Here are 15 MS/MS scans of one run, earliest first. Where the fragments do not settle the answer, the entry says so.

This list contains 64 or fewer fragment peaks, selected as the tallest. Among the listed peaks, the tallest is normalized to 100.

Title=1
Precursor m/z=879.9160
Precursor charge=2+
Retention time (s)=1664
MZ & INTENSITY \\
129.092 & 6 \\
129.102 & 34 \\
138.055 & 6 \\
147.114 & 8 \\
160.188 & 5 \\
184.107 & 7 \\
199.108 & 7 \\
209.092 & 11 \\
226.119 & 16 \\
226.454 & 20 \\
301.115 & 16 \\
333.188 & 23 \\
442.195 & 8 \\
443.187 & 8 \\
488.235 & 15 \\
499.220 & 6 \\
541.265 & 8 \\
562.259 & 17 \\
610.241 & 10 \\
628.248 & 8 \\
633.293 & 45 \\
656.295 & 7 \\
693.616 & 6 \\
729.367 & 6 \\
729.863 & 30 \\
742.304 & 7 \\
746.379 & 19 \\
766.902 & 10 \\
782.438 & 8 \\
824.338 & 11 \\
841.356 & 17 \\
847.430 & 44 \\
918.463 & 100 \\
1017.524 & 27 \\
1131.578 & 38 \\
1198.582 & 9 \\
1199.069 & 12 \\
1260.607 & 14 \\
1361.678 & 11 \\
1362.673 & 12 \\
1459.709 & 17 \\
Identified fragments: 333.188 = y3 +GTR | 562.259 = y5 +NN(deam) | 633.293 = y6 +A | 746.379 = y7 +I | 847.430 = y8 +T | 918.463 = y9 +A | 1017.524 = y10 +V | 1131.578 = y11 +N | 1260.607 = y12 +E | 1361.678 = y13 +T | 729.863 = y14++ +P | 301.115 = b3 +AND | 499.220 = b5 +PT | 628.248 = b6 +E | 742.304 = b7 +N | 841.356 = b8 +V | 610.241 = b6-H2O | 824.338 = b8-NH3 | 199.108 = int. PT | 442.195 = int. PTEN | 541.265 = int. PTENV | 1362.673 = y13 isotope
What it could be:
#1 ANDPTENVATIANN(deam)GTR, 95%
Precursor error: -0.3 ppm

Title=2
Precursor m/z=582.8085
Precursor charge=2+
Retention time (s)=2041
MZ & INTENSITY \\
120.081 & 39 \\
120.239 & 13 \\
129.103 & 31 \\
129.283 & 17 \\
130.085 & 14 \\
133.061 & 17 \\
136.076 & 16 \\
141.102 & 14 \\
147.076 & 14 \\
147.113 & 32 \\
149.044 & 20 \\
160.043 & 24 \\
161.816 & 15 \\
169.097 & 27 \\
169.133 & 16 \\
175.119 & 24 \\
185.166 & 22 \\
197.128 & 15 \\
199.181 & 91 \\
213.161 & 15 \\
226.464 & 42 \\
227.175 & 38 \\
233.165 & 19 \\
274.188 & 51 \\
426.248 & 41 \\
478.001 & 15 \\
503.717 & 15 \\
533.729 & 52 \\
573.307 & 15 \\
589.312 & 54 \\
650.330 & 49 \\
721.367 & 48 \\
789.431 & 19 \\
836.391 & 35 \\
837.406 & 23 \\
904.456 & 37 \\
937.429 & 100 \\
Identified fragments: 175.119 = y1 +R | 274.188 = y2 +V | 650.330 = y6 | 721.367 = y7 +A | 836.391 = y8 +D | 937.429 = y9 +T | 227.175 = b2 +LL | 199.181 = a2 | 573.307 = p-H2O++ | 120.081 = imm. F
What it could be:
#1 LLTDAGFGDVR at M+1, 99%

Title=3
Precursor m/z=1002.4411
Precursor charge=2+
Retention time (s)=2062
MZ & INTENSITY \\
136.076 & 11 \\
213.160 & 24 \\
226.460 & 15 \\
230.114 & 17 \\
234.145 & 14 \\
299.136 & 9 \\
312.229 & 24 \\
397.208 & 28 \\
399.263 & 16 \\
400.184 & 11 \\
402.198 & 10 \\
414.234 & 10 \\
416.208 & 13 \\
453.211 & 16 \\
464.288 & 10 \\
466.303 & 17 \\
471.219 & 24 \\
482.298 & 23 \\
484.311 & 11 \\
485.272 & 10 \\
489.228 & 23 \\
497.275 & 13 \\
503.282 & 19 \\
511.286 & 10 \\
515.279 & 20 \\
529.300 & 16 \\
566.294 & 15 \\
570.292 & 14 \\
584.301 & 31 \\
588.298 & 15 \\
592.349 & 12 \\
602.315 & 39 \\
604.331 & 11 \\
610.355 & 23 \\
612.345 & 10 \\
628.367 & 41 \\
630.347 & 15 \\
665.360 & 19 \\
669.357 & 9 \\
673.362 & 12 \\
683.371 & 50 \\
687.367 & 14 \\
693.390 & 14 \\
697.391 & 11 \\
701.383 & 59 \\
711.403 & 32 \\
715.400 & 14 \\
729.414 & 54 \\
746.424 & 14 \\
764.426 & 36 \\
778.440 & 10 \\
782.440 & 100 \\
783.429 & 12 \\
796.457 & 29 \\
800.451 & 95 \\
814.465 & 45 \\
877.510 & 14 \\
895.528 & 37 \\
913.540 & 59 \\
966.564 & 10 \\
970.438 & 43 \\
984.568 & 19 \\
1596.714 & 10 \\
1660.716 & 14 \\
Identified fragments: none made
What it could be: no confident match

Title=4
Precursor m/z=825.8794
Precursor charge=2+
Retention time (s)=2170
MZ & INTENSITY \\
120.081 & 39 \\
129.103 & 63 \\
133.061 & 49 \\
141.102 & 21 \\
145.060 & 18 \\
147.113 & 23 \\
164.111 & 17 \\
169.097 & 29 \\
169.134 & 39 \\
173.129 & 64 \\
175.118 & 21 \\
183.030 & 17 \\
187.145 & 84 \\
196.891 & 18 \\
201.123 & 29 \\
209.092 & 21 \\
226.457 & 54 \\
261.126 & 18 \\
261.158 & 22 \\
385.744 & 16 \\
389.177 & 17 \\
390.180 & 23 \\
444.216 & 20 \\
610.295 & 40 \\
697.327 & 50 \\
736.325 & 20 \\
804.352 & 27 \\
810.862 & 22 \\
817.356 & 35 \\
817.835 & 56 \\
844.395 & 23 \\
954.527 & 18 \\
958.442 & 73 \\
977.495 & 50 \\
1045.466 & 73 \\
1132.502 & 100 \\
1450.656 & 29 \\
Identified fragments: 175.118 = y1 +R | 610.295 = y6 | 697.327 = y7 +S | 844.395 = y8 +F | 958.442 = y10 +GG | 1045.466 = y11 +S | 1132.502 = y12 +S | 1450.656 = y16 | 201.123 = b2 +SL | 173.129 = a2 | 817.356 = p-NH3++ | 145.060 = int. SG | 120.081 = imm. F
What it could be:
#1 SLGGGFSSGGFSGGSFSR, 90%
Precursor error: +0.5 ppm

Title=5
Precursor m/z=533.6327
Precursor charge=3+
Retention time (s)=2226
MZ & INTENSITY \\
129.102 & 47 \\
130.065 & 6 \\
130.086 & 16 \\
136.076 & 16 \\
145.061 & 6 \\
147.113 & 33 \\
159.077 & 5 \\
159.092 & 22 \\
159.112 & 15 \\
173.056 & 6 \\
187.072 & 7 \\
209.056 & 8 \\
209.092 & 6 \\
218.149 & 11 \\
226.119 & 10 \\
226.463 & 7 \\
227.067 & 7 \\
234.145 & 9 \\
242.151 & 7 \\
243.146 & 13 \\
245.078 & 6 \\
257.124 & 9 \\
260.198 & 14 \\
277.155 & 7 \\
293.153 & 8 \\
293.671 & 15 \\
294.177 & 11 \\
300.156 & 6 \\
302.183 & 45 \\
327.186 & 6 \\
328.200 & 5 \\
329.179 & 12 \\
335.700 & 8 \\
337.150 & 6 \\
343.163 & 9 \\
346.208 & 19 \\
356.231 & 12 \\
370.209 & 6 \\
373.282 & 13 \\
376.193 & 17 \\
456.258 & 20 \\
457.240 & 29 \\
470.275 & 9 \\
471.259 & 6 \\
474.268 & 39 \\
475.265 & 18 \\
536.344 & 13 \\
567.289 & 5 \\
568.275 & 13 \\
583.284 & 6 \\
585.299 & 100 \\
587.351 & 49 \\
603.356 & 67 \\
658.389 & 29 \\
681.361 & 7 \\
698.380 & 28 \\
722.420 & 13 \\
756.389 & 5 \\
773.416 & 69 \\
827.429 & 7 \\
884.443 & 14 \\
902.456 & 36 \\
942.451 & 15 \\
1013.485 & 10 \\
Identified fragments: none made
What it could be: no reliable match

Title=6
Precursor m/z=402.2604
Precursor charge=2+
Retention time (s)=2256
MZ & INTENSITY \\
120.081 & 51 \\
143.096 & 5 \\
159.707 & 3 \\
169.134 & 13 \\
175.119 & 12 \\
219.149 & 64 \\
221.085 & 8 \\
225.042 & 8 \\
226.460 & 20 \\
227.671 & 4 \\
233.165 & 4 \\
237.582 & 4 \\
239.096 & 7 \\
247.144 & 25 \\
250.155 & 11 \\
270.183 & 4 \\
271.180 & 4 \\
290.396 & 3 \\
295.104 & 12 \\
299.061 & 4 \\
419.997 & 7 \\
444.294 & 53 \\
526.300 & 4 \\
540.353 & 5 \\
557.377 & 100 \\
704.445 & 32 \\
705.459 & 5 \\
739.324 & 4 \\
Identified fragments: 175.119 = y1 +R | 444.294 = y4 +GVL | 557.377 = y5 +L | 704.445 = y6 +F | 247.144 = b2 +VF | 271.180 = y2-NH3 | 540.353 = y5-NH3 | 219.149 = a2 | 270.183 = int. LGV | 120.081 = imm. F
What it could be:
#1 VFLGVLR, 98%
Precursor error: -0.3 ppm

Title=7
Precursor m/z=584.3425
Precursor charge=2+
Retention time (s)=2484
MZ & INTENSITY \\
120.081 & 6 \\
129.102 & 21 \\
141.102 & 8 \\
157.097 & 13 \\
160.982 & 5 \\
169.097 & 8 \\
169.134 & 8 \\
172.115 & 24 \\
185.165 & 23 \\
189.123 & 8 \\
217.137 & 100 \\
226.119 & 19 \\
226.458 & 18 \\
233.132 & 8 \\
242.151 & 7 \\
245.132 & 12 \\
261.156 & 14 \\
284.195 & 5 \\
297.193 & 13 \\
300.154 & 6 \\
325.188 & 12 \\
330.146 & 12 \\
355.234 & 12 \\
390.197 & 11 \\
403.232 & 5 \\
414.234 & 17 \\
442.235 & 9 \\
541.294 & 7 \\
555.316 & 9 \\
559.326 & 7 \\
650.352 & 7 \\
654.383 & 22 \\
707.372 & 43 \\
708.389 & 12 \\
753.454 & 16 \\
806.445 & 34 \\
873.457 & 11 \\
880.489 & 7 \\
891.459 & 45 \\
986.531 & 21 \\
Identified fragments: 189.123 = y2 +VA | 414.234 = y5 +PAG | 284.195 = b3 +LVA | 355.234 = b4 +A | 654.383 = b7 +VAE | 753.454 = b8 +V | 185.165 = a2
What it could be:
#1 LVAAVAEVPAGVA at M+1, 80%

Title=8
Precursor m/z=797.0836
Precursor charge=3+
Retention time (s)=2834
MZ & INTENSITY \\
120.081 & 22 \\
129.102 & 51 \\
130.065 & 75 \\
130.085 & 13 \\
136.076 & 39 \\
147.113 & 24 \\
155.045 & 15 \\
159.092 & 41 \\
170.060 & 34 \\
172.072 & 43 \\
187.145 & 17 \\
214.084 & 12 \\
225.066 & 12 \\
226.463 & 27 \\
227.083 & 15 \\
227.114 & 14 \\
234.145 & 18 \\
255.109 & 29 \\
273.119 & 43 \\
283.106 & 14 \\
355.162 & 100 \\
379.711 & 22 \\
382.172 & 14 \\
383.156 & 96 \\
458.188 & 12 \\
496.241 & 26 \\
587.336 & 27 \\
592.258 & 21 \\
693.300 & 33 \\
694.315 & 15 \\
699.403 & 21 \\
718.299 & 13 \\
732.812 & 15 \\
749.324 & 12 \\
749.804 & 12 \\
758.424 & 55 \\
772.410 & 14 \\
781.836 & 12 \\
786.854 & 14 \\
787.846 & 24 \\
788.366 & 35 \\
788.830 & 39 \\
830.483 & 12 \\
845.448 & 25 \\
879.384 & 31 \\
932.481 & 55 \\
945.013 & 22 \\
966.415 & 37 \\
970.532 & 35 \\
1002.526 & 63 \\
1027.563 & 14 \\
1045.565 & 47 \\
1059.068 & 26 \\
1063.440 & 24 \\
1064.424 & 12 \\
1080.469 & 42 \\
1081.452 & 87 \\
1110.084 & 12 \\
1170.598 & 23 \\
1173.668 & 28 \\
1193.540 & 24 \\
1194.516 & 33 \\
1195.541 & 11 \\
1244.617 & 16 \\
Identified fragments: 758.424 = y7 | 379.711 = y7++ | 845.448 = y8 +S | 932.481 = y9 +S | 1045.565 = y10 +L | 1173.668 = y11 +K | 587.336 = y11++ | 830.483 = y15++ | 945.013 = y17++ +ND | 1002.526 = y18++ +D | 1059.068 = y19++ +L | 172.072 = b2 +GN | 273.119 = b3 +T | 1027.563 = y10-H2O | 970.532 = y18-CH4SO++ | 155.045 = b2-NH3 | 255.109 = b3-H2O | 458.188 = int. LDND
What it could be:
#1 GNTLDNDIM(ox)LIKLSSPATLNSR, 90%
Precursor error: -1.2 ppm

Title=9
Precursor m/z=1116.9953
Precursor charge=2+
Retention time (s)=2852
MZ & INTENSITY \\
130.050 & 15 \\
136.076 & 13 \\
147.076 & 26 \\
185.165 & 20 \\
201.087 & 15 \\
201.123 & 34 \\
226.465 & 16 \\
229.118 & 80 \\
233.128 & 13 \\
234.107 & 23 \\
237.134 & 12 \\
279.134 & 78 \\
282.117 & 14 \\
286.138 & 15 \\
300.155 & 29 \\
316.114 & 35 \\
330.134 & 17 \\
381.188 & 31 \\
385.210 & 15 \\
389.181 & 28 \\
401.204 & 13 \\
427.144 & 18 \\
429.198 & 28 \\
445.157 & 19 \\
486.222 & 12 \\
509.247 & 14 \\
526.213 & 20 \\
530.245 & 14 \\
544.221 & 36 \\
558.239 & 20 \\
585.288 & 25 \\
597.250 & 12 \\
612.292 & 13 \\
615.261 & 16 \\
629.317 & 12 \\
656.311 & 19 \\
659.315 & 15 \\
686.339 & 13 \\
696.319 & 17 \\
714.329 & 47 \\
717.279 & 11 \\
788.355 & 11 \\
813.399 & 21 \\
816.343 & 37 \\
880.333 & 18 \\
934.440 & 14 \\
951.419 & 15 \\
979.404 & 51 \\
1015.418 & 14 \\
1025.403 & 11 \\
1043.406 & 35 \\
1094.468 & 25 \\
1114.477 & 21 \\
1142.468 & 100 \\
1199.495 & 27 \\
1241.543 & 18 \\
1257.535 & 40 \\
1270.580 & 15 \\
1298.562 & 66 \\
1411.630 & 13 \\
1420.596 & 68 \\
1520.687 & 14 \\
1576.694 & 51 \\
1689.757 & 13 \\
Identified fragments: 279.134 = y2 +PY | 659.315 = y6 | 934.440 = y8 +FQ | 1094.468 = y9 +C(cam) | 1257.535 = y10 +Y | 1420.596 = y11 +Y | 1576.694 = y13 +GV | 1689.757 = y14 +L | 229.118 = b2 +VE | 300.155 = b3 +A | 429.198 = b4 +E | 544.221 = b5 +D | 714.329 = b7 +LG | 813.399 = b8 +V | 526.213 = b5-H2O | 696.319 = b7-H2O | 201.123 = a2 | 401.204 = a4 | 686.339 = a7 | 286.138 = int. DLG | 316.114 = int. AED | 381.188 = int. GSHV | 385.210 = int. DLGV | 445.157 = int. EAED | 136.076 = imm. Y
What it could be:
#1 VEAEDLGVYYC(cam)FQGSHVPY, 99%
Precursor error: -3.3 ppm

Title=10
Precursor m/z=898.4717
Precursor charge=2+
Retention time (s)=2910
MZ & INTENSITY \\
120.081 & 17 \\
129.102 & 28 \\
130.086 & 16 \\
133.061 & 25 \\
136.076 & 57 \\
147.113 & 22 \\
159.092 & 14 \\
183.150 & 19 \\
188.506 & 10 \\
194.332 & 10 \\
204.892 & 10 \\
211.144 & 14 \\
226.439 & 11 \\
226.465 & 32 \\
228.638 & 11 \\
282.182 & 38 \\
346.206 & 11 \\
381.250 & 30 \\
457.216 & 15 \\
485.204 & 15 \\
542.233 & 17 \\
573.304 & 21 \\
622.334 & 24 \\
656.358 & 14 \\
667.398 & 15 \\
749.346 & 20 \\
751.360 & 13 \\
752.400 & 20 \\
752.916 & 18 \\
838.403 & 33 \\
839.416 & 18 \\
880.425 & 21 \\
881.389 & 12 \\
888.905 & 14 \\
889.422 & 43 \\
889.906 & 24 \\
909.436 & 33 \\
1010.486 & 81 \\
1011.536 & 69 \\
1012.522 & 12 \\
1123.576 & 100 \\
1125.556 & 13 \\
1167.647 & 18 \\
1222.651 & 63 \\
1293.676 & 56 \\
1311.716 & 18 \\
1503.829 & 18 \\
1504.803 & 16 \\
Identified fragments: 622.334 = y6 | 751.360 = y7 +E | 838.403 = y8 +S | 909.436 = y9 +A | 1010.486 = y10 +T | 1123.576 = y11 +L | 1222.651 = y12 +V | 1293.676 = y13 +A | 1503.829 = y15 +PL | 752.400 = y15++ | 573.304 = b6 | 183.150 = int. PL-CO | 211.144 = int. PL | 282.182 = int. PLA | 381.250 = int. PLAV | 136.076 = imm. Y
What it could be:
#1 AGYPLAVLTASEGGIYGR at M+1, 99%

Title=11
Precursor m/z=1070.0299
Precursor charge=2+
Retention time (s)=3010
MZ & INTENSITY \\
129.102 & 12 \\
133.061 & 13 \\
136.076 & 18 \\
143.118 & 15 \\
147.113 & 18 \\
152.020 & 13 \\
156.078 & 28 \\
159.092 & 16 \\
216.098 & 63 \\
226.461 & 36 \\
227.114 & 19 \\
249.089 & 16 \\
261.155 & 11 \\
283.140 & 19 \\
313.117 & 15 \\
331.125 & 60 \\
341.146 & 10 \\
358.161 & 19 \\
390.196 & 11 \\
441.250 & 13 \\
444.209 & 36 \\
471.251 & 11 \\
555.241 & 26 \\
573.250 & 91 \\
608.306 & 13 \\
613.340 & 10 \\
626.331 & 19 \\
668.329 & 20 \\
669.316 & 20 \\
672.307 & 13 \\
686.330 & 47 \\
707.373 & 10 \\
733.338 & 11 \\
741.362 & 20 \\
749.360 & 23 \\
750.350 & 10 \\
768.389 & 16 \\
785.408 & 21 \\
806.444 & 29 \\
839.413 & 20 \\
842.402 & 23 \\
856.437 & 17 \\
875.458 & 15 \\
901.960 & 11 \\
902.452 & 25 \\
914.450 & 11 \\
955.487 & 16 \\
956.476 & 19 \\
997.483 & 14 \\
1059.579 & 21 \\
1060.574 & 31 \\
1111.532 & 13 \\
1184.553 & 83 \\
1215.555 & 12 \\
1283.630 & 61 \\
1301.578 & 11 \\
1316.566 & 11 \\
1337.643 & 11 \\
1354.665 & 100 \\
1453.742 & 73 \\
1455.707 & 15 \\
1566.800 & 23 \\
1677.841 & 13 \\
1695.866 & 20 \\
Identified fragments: 156.078 = y1 +H | 227.114 = y2 +A | 441.250 = y4 +TL | 626.331 = y6 +NA | 741.362 = y7 +D | 842.402 = y8 +T | 955.487 = y9 +L | 1184.553 = y11 +ND | 1283.630 = y12 +V | 1354.665 = y13 +A | 1453.742 = y14 +V | 1566.800 = y15 +I | 1695.866 = y16 +E | 216.098 = b2 +NT | 331.125 = b3 +D | 444.209 = b4 +I | 573.250 = b5 +E | 686.330 = b6 +I | 785.408 = b7 +V | 856.437 = b8 +A | 608.306 = y6-H2O | 1337.643 = y13-NH3 | 1677.841 = y16-H2O | 313.117 = b3-H2O | 555.241 = b5-H2O | 668.329 = b6-H2O | 669.316 = b6-NH3 | 768.389 = b7-NH3 | 839.413 = b8-NH3 | 358.161 = int. DIE
What it could be:
#1 NTDIEIVAVNDLTDNATLAH, 99%
Precursor error: -1.8 ppm

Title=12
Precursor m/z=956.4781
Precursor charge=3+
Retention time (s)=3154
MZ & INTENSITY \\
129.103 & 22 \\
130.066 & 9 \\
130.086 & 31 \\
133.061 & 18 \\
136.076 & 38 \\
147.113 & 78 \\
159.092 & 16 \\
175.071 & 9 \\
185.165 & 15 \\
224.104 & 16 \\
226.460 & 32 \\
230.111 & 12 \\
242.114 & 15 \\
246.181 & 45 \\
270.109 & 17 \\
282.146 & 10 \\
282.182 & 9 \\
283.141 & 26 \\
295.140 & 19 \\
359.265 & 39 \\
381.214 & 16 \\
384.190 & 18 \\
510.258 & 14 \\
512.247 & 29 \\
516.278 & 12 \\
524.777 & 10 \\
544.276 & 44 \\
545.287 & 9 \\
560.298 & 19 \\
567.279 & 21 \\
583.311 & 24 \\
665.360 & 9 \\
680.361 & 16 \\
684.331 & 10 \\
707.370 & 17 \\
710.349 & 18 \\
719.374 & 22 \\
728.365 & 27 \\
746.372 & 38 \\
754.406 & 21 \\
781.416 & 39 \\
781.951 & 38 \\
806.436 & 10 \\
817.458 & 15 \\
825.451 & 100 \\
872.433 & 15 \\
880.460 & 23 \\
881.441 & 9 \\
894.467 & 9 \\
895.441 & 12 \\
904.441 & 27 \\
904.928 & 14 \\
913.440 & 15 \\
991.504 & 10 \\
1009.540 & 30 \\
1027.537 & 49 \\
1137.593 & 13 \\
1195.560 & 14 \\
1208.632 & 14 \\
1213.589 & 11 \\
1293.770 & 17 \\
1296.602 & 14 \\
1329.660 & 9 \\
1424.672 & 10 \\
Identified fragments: 147.113 = y1 +K | 246.181 = y2 +V | 359.265 = y3 +L | 510.258 = y4 +C(triox) | 567.279 = y5 +G | 680.361 = y6 +L | 781.416 = y7 +T | 1329.660 = y12 | 872.433 = y17++ | 583.311 = b6 | 746.372 = b7 +Y | 1027.537 = b10 +PLA | 129.103 = y1-H2O | 130.086 = y1-NH3 | 282.146 = b3-H2O | 728.365 = b7-H2O | 1009.540 = b10-H2O | 224.104 = int. PGS-H2O | 230.111 = int. SAA | 242.114 = int. PGS | 282.182 = int. PLA | 381.214 = int. PPSV | 384.190 = int. PGSAA | 512.247 = int. PGSAAQ | 544.276 = int. PPSVY | 136.076 = imm. Y
What it could be:
#1 TTPPSVYPLAPGSAAQTNSM(ox)VTLGC(triox)LVK, 30%
#2 TTPPSVYPLAP(ox)GSAAQTNSMVTLGC(triox)LVK, 10%

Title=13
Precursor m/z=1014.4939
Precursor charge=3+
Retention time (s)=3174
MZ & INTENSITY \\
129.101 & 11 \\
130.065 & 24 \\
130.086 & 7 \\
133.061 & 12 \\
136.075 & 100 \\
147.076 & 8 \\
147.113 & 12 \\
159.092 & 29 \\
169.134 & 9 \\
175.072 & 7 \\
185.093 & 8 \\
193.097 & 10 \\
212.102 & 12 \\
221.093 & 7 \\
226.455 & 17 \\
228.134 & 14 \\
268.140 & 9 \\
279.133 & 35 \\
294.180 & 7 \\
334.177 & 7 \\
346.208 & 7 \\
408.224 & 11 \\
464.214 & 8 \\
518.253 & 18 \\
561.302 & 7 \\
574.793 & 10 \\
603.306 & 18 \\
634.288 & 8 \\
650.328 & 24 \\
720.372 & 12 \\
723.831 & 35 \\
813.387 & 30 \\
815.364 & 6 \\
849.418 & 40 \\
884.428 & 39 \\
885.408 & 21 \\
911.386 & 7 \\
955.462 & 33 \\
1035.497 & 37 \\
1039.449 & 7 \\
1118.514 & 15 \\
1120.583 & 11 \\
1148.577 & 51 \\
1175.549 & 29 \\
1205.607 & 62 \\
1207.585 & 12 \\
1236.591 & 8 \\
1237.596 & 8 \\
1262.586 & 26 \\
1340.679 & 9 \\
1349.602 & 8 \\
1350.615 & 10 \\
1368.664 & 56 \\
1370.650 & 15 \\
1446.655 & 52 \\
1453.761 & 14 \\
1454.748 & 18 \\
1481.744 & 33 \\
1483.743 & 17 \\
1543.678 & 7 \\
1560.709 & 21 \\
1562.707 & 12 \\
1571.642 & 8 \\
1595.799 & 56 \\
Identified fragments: 147.113 = y1 +K | 294.180 = y2 +F | 268.140 = b2 +Q(-nh3)R | 720.372 = b7 | 849.418 = b8 +E | 1035.497 = b9 +W | 518.253 = b9++ | 1148.577 = b10 +I | 574.793 = b10++ | 1205.607 = b11 +G | 603.306 = b11++ | 1236.591 = b23++ | 129.101 = y1-H2O | 130.086 = y1-NH3 | 1237.596 = y22-H2O++ | 1120.583 = a10 | 136.075 = imm. Y | 159.092 = imm. W
What it could be:
#1 Q(-nh3)RPGQGLEWIGRIAPGSGSTYYNEM(ox)FK, 25%
#2 QRPGQ(-nh3)GLEWIGRIAPGSGSTYYNEM(ox)FK, 10%

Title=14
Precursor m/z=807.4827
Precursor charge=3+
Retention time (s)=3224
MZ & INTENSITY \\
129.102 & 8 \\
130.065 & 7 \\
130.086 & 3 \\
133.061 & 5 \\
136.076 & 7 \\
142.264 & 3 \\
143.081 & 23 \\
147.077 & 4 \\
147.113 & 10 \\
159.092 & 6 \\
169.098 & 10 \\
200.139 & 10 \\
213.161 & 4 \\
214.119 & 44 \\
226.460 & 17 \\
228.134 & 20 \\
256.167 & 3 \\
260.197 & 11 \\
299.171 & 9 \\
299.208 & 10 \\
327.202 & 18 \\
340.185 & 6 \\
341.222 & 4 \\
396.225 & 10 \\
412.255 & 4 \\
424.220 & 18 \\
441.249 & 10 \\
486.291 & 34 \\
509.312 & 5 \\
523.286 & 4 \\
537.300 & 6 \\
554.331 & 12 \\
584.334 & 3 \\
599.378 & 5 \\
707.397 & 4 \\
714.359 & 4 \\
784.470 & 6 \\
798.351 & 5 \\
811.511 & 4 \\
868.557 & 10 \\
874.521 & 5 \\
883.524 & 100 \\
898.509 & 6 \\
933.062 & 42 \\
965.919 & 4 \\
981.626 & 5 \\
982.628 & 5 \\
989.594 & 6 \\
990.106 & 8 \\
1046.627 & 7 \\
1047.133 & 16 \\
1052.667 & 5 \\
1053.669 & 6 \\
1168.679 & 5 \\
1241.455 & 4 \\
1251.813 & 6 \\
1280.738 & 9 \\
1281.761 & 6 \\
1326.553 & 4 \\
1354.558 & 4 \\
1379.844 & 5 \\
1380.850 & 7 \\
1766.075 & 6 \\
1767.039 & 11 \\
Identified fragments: 147.113 = y1 +K | 260.197 = y2 +L | 486.291 = y4 +PE | 599.378 = y5 +L | 868.557 = y8 +GLV | 981.626 = y9 +I | 1052.667 = y10 +A | 1251.813 = y12 +AK | 1379.844 = y14 +GA | 784.470 = y16++ +ST | 1766.075 = y18 +PT | 883.524 = y18++ | 933.062 = y19++ +V | 989.594 = y20++ +I | 1046.627 = y21++ +N | 143.081 = b2 +AA | 214.119 = b3 +A | 327.202 = b4 +L | 441.249 = b5 +N | 554.331 = b6 +I | 129.102 = y1-H2O | 130.086 = y1-NH3 | 874.521 = y18-H2O++ | 424.220 = b5-NH3 | 537.300 = b6-NH3 | 299.208 = a4 | 200.139 = int. AK | 213.161 = int. IV | 228.134 = int. LN | 256.167 = int. AAL | 299.171 = int. ALN | 340.185 = int. LPE | 412.255 = int. ALNI | 982.628 = y9 isotope | 1047.133 = y21++ isotope | 1053.669 = y10 isotope | 1380.850 = y14 isotope
What it could be:
#1 AAALNIVPTSTGAAKAIGLVLPELK at M+2, 99%

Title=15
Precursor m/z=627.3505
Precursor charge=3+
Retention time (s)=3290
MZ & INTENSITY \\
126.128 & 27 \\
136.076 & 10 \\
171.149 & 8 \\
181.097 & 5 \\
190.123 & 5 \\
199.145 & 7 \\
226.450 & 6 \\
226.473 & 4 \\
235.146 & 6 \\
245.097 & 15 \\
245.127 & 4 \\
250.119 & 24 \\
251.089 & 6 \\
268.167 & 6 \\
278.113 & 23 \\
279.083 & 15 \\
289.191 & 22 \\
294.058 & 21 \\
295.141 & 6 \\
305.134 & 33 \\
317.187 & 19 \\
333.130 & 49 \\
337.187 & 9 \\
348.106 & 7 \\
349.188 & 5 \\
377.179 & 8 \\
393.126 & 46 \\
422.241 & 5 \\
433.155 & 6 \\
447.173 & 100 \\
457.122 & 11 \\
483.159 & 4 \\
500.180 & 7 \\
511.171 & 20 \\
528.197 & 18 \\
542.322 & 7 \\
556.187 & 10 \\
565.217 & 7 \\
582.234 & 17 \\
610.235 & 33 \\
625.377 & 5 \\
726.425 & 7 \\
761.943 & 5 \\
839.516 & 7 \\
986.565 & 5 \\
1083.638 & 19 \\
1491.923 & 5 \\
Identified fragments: 625.377 = y5 | 726.425 = y6 +T | 839.516 = y7 +L | 986.565 = y8 +F | 1083.638 = y9 +P | 542.322 = y9++ | 761.943 = y14++ | 245.097 = b2 +PM(ox) | 245.127 = y2-NH3 | 181.097 = b2-CH4SO
What it could be:
#1 PM(ox)LPTAGLPFLTHLLSR, 90%
Precursor error: -4.9 ppm

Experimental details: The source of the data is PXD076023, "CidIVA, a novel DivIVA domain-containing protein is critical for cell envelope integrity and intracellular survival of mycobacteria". Experimental condition: organism: Mycobacterium smegmatis; material: cell lysate immunoprecipitate; treatment: anti-FLAG pull-down; time: 12 h growth. Proteolytic enzyme: trypsin. The spectra come from orbitrap, and fragmentation was by HCD.